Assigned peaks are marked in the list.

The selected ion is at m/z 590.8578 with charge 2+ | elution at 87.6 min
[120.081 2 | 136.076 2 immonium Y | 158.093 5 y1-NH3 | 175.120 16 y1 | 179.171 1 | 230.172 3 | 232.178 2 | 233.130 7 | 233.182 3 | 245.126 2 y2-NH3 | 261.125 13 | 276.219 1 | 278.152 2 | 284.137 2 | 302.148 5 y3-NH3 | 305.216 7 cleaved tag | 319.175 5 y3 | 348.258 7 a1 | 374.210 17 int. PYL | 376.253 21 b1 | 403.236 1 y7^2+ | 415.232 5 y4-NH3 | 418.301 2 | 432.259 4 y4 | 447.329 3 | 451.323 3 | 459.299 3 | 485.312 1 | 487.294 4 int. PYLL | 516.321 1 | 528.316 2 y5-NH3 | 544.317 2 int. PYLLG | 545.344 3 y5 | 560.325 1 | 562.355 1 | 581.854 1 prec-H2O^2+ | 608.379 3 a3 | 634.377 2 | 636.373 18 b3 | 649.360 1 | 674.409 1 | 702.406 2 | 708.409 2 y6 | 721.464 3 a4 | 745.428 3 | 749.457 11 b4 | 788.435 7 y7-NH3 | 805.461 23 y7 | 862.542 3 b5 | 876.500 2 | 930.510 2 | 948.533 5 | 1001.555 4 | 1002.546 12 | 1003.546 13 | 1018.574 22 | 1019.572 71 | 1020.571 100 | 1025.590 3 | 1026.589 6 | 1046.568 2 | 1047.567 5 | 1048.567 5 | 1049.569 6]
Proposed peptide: (tmtpro)-APYLLGSR
Est. probability: 0.99
Mods: a TMTpro tag on the N-terminus
Elemental formula: C48[13C]7H90N12[15N]2O14
Error: +6.3 ppm
Backbone bonds with an ion: 6 of 7

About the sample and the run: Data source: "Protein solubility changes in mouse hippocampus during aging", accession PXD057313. Organism(s): Mus musculus. Sample conditions: run type: fraction series; material: hippocampus; fraction: 13. Digestion enzyme: trypsin. Instrument used: Orbitrap Exploris 480. Fragmentation used: HCD.